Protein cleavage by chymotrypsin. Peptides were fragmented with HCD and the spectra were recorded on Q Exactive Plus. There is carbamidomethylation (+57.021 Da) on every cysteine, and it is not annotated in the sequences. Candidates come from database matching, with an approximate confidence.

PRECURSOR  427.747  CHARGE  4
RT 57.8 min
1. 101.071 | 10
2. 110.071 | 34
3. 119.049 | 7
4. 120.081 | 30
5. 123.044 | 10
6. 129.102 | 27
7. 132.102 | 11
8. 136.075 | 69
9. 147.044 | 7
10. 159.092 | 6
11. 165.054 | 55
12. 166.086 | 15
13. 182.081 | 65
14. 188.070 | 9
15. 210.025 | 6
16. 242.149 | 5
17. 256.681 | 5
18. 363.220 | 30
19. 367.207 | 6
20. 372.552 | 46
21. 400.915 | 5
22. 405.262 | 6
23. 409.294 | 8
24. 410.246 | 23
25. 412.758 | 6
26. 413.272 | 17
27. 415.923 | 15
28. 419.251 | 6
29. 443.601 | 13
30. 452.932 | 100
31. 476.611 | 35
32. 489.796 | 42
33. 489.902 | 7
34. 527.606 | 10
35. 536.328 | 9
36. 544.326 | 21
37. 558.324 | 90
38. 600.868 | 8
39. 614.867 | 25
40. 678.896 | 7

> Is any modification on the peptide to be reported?
No modification to report.

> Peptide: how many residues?
A total of 15 residues.

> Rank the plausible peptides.
1. RPRVTTLPGHIQAVY | secure

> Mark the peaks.
101.071 (imm(Q)); 110.071 (imm(H)); 136.075 (imm(Y)); 182.081 (y_1+); 242.149 (int. IQ); 372.552 (b_10+++); 410.246 (b_11+++); 412.758 (b_7++); 452.932 (b_12+++); 476.611 (b_13+++); 489.796 (b_9++); 558.324 (b_10++); 614.867 (b_11++); 678.896 (b_12++)